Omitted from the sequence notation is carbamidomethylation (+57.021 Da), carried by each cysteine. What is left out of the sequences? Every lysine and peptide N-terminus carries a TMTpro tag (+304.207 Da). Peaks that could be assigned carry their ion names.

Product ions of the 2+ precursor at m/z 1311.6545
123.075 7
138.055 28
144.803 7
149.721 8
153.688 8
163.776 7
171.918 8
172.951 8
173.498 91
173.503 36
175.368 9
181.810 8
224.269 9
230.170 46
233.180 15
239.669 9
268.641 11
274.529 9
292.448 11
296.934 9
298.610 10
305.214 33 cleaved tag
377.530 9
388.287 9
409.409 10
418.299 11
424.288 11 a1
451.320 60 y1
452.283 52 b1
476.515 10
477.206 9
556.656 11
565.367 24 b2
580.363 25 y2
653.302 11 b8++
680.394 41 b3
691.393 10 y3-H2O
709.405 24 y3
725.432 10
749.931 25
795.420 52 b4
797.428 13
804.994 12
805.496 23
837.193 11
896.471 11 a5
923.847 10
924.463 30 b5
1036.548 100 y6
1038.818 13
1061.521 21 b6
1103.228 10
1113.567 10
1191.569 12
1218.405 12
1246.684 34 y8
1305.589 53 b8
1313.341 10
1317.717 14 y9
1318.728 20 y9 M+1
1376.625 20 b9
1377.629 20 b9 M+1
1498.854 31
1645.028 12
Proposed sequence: FLDDEHEDAPLPTEEEK (0.99)
Calculated monoisotopic mass: 2621.2994 Da
Precursor error: -1.9 ppm
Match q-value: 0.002
Protein match: Rap guanine nucleotide exchange factor 4 (Rapgef4, D3KR63)
Position in protein: 289-305
Observed mass: 2621.294 Da
Stretches of unproven order: E7-D8, P10-L11, P12-E14

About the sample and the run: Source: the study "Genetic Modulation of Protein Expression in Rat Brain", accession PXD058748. Sampled organism(s): Rattus norvegicus. Sample details: material: whole brain. Enzyme: trypsin. Acquired on Orbitrap Fusion with HCD.